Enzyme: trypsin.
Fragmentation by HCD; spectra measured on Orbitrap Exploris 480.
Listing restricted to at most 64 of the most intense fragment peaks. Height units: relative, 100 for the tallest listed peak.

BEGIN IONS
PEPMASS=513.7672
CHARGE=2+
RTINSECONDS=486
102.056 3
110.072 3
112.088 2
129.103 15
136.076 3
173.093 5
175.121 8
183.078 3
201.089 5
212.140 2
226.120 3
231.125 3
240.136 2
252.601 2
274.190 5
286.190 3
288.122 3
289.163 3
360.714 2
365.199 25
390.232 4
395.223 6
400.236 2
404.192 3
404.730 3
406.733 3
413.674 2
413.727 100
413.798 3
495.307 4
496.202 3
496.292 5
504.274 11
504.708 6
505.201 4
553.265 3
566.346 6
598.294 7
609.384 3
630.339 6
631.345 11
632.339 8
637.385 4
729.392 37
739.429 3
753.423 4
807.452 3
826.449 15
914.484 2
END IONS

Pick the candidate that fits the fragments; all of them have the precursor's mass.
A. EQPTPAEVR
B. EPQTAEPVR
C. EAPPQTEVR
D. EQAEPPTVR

Selected: C, EAPPQTEVR. Matched b and y ions per candidate: 3 for A, 2 for B, 9 for C and 2 for D.

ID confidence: 99%
Labelled peaks: a1 = 102.06 | R-NH3 immonium = 112.09 | a2 = 173.09 | y1 = 175.12 | b2-H2O = 183.08 | b2 = 201.09 | PQ internal = 226.12 | y2 = 274.19 | y6++ = 365.20 | y7++ = 413.73 | y4 = 504.27 | PPQTE internal = 553.27 | y5 = 632.34 | y6 = 729.39 | y7 = 826.45